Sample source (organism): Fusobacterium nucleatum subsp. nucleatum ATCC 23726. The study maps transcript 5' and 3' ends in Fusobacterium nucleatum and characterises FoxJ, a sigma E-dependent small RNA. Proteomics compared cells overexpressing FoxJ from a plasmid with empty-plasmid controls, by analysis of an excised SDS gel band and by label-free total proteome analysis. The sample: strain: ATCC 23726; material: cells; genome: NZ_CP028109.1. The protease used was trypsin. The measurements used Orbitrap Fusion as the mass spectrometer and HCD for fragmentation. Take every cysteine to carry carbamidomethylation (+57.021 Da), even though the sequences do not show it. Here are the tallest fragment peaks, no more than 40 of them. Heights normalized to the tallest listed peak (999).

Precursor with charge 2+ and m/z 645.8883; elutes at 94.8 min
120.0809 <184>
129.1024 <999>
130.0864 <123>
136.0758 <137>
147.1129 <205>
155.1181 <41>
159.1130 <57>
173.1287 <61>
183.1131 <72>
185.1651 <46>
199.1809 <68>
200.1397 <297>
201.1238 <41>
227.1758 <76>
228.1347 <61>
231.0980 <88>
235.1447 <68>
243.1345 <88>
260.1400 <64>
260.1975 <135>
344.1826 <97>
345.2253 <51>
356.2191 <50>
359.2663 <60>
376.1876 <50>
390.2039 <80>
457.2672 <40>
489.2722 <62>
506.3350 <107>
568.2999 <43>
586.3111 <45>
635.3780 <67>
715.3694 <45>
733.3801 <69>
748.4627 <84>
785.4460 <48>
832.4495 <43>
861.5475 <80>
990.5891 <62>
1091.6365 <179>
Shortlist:
- AKTELLEFVIK	high, 99%
Mods: none; Chemical formula: C61H103N13O17; Theoretical neutral mass: 1289.7595 Da; Error: +2.0 ppm; Intensity explained: 72%; Bond coverage: 9 of 10; Organism: Fusobacterium nucleatum; Order not fixed by the main ion series: A1-K2
Marked peaks:
147.11: y1
260.20: y2
359.27: y3
506.34: y4
635.38: y5
748.46: y6
861.55: y7
990.59: y8
1091.64: y9
200.14: b2
785.45: b7
129.10: y1-H2O
130.09: y1-NH3
183.11: b2-NH3
344.18: TEL internal
356.22: ELL internal
376.19: EFV internal
390.20: LEF internal
457.27: TELL internal
489.27: LEFV internal
120.08: imm F